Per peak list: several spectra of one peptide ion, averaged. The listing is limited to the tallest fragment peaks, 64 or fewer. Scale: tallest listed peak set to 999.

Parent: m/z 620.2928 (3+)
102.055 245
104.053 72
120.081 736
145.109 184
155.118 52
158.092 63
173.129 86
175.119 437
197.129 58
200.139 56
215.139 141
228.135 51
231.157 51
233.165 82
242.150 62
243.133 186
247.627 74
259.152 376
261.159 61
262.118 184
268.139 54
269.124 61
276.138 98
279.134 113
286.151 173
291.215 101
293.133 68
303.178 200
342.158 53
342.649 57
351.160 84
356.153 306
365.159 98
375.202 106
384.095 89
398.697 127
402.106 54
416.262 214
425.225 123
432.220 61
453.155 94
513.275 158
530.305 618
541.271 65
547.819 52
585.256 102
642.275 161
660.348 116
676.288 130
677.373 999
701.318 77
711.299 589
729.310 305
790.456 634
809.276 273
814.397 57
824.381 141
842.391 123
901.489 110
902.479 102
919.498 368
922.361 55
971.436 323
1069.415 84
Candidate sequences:
* (itraq4)-NPS(ph)C(cam)GSLELFNLQR: 99%
Modified residues: an iTRAQ 4-plex tag on the N-terminus, phosphorylation on S3 and carbamidomethylation on C4 | Elemental formula: C73[13C]3H124N22[15N]O27PS | Monoisotopic mass: 1857.8566 Da | Protein's organism: Mus musculus | Residues the ladder does not order: P2-L7
Identified fragments: 175.119 is y1 | 303.178 is y2 | 416.262 is y3 | 530.305 is y4 | 677.373 is y5 | 790.456 is y6 | 919.498 is y7 | 259.152 is b1 | 1069.415 is b8 | 158.092 is y1-NH3 | 286.151 is y2-NH3 | 513.275 is y4-NH3 | 660.348 is y5-NH3 | 901.489 is y7-H2O | 902.479 is y7-NH3 | 425.225 is b3-H3PO4 | 585.256 is b4-H3PO4 | 642.275 is b5-H3PO4 | 729.310 is b6-H3PO4 | 809.276 is b6-H2O | 842.391 is b7-H3PO4 | 922.361 is b7-H2O | 971.436 is b8-H3PO4 | 231.157 is a1 | 200.139 is int. NL-CO | 215.139 is int. LE-CO | 228.135 is int. NL | 233.165 is int. LF-CO | 242.150 is int. LQ | 243.133 is int. LE | 261.159 is int. LF | 262.118 is int. FN | 375.202 is int. LFN | 102.055 is imm. E | 120.081 is imm. F | 145.109 is intact tag

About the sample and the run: The origin of the sample is Mus musculus. Peptide fragmentation: HCD.